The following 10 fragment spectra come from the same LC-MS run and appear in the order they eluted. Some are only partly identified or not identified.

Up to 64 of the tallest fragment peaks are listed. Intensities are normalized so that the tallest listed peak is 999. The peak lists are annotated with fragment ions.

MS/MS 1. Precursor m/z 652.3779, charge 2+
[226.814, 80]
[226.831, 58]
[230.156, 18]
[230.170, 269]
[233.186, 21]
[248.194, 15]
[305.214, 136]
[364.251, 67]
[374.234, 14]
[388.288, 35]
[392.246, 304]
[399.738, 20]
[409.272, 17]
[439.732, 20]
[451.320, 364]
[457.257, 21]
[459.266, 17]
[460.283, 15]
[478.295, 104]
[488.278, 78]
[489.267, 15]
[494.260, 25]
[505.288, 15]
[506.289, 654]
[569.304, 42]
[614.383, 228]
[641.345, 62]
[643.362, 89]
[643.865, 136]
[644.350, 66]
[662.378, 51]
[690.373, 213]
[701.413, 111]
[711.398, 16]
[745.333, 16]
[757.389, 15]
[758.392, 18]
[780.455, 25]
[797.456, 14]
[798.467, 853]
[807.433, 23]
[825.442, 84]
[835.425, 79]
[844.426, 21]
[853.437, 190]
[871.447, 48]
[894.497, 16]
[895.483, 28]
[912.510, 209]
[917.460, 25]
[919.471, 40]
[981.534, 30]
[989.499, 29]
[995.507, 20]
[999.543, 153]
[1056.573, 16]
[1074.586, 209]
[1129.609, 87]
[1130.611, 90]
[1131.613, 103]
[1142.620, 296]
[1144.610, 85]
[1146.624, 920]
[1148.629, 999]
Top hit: unidentified

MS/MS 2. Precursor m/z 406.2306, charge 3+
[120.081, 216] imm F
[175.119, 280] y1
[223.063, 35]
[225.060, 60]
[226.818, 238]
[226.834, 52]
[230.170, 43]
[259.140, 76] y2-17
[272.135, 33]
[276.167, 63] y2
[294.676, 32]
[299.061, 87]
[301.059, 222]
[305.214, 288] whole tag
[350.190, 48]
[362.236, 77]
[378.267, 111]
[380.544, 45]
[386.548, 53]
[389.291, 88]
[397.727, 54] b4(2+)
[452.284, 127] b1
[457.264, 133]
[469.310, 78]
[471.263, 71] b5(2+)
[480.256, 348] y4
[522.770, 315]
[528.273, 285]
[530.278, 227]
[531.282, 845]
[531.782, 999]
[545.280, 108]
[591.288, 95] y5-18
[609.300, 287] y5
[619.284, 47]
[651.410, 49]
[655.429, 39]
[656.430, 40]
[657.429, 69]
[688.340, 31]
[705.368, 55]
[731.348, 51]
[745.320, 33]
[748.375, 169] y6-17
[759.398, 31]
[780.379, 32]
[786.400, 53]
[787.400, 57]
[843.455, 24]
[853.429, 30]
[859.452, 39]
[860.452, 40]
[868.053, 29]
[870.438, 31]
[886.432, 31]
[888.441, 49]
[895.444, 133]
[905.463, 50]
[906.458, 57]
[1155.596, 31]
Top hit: (+304.21)-FREGFTR (fairly high, 95%)
Modified residues: a TMTpro tag on the N-terminus
Formula: C49[13C]7H86N14[15N]2O14

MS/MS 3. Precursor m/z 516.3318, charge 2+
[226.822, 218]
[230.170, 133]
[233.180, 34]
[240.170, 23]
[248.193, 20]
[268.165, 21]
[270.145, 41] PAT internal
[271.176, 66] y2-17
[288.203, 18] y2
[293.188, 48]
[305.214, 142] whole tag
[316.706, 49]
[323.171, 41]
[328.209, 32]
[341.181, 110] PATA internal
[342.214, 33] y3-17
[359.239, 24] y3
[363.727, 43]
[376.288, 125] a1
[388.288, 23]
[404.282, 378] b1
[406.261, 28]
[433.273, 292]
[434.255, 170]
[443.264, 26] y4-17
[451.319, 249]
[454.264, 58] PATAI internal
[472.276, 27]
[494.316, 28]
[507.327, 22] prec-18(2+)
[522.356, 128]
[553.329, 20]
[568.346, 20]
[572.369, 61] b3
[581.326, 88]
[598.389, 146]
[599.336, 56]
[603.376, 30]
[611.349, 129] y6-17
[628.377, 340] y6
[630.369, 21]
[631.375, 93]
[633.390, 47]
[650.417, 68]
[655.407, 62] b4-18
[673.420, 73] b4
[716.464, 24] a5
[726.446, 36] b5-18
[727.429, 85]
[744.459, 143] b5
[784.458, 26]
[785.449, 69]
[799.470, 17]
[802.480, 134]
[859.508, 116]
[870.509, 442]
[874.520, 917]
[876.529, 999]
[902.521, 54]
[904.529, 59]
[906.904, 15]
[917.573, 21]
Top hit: (+304.21)-VPATAIR (low, 55%); none of these (low, 45%)
Further peaks fit a co-eluting peptide: (+304.21)-QPTPGIQAK(+304.21), 3+, precursor 516.65. Ions: y1 451.319, y2 522.356, b3 631.375, y3 650.417, b5 785.449, y6 917.573

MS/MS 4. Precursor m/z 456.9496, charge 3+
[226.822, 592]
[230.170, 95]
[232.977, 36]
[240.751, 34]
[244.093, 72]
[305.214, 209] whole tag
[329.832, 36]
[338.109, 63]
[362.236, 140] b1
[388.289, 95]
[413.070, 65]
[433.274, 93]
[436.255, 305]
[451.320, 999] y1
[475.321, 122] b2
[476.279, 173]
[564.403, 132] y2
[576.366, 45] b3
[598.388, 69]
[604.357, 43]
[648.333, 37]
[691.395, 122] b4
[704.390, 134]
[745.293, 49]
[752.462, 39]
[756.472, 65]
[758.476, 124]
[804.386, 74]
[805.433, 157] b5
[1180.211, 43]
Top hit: (+304.21)-GLTDNIK(+304.21) (fairly high, 95%)
Modified residues: a TMTpro tag on the N-terminus and a TMTpro tag on K7
Formula: C48[13C]14H107N11[15N]4O18

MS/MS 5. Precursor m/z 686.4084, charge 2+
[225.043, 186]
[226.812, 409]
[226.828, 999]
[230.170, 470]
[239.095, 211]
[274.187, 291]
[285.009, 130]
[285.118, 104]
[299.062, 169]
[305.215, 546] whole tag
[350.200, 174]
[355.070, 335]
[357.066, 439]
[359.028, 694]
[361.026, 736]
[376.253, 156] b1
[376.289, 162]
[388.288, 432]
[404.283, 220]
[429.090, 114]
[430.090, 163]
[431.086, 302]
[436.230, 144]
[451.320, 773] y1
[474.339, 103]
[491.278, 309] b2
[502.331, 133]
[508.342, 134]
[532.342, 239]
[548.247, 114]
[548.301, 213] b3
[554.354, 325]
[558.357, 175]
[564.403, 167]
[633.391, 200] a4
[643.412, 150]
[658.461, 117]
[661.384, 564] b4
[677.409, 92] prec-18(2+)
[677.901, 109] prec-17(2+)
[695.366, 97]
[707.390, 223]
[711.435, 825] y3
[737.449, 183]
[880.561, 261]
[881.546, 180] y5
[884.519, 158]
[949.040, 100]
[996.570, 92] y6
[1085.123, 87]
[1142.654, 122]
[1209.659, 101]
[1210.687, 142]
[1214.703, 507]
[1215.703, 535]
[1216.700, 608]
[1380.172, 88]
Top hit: (+304.21)-ADGLPYK(+304.21) (medium, 65%); none of these (very low, 35%)

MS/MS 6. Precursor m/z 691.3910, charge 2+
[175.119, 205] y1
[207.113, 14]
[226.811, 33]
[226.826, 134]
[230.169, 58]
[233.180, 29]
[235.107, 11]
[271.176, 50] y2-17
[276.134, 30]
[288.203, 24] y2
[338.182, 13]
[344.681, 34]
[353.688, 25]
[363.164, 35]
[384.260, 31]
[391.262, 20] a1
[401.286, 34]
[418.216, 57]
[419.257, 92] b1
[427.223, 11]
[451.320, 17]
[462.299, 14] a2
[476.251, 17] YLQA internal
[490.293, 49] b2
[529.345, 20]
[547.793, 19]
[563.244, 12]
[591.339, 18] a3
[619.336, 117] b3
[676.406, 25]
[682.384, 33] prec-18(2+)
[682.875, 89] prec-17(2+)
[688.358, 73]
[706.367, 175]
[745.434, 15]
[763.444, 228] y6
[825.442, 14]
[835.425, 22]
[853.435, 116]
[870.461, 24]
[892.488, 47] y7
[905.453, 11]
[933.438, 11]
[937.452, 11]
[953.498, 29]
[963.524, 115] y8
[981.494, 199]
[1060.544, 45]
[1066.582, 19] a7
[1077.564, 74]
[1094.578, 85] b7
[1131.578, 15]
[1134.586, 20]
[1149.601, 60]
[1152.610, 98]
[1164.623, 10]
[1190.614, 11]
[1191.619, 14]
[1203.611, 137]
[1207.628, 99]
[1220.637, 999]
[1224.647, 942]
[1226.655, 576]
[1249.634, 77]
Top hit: (+304.21)-NAEYLQALR (very low, 30%); (+304.21)-NAYELQALR (very low, 10%); none of these (low, 60%)
These differ by one swap of neighbours.

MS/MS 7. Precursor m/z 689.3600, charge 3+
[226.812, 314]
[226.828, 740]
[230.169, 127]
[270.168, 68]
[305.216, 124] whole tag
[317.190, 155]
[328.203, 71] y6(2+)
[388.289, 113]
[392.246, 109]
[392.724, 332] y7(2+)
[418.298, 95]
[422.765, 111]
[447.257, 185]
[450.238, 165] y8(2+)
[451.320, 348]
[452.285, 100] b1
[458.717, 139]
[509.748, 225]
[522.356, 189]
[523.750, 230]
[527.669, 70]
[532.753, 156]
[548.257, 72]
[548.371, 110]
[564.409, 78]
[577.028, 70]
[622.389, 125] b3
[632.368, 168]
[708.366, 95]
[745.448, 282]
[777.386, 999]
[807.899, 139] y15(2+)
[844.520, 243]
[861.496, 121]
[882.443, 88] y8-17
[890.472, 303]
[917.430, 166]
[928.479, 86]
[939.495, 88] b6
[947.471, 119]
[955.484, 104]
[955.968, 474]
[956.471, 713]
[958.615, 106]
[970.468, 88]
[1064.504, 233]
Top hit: (+304.21)-FIGMGEIDDEGRVAPR (fairly high, 90%)
Modified residues: a TMTpro tag on the N-terminus
Formula: C83[13C]7H145N23[15N]2O28S

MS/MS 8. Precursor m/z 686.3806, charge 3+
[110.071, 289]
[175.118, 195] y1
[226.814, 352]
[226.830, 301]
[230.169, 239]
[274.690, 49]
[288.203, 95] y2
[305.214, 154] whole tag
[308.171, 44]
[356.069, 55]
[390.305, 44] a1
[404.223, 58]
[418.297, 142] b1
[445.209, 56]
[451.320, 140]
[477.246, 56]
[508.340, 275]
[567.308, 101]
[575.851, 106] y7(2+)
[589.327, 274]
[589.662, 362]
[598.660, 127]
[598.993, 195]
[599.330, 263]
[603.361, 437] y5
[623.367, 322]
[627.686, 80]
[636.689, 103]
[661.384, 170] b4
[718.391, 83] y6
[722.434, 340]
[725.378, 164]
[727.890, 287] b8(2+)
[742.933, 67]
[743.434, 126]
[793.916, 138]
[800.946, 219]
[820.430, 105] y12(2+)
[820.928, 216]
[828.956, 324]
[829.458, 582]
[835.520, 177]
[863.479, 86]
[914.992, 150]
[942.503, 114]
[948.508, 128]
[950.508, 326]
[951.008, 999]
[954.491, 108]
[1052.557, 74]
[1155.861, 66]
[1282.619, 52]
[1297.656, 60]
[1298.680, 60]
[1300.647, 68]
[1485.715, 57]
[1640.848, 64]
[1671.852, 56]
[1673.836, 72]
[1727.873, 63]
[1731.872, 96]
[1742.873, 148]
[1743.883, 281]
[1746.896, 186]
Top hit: (+304.21)-LGGEMDK(+304.21)DMIAIR (medium, 75%); none of these (very low, 25%)

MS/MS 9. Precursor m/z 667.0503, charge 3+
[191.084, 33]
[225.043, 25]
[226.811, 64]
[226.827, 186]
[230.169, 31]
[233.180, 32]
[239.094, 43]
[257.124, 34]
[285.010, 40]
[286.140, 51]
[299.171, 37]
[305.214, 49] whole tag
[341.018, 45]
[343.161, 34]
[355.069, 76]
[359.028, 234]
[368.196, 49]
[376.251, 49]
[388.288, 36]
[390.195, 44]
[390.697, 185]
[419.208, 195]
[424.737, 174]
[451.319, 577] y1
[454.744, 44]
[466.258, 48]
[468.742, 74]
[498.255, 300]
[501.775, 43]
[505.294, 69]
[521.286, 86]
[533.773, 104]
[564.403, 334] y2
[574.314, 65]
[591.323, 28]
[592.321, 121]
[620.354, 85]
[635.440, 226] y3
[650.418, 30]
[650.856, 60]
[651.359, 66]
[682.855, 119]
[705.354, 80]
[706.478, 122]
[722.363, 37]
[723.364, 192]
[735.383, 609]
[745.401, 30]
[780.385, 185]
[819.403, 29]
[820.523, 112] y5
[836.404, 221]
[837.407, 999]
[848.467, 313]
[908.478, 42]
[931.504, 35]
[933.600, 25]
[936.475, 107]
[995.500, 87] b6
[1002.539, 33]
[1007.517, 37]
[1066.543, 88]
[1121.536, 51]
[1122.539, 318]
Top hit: (+304.21)-EEDFAVLAANALK(+304.21) (low, 55%); (+304.21)-EEDFAVALANALK(+304.21) (very low, 5%); none of these (low, 40%)
These differ by one swap of neighbours.

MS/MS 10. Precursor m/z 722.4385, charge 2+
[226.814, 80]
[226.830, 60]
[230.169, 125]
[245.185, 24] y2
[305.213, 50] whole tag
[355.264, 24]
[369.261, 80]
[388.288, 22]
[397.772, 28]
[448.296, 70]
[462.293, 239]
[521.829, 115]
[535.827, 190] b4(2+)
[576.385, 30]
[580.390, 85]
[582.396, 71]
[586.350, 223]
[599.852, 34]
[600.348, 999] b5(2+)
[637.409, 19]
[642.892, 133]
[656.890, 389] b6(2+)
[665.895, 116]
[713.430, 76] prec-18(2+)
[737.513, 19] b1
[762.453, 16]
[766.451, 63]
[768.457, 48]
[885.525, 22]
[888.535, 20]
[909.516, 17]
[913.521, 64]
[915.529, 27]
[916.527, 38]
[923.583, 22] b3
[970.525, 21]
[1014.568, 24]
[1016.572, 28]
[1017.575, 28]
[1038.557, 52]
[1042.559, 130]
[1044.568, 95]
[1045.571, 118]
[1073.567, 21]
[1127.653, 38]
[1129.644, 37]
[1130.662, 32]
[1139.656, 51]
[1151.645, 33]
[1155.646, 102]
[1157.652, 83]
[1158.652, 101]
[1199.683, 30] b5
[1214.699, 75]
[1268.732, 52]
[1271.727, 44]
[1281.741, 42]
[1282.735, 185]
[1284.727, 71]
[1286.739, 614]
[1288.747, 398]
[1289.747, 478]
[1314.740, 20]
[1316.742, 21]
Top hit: (+304.21)-K(+304.21)GEFELL (very low, 30%); none of these (medium, 70%)

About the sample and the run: Proteolysis: trypsin. Acquired on Orbitrap Fusion Lumos.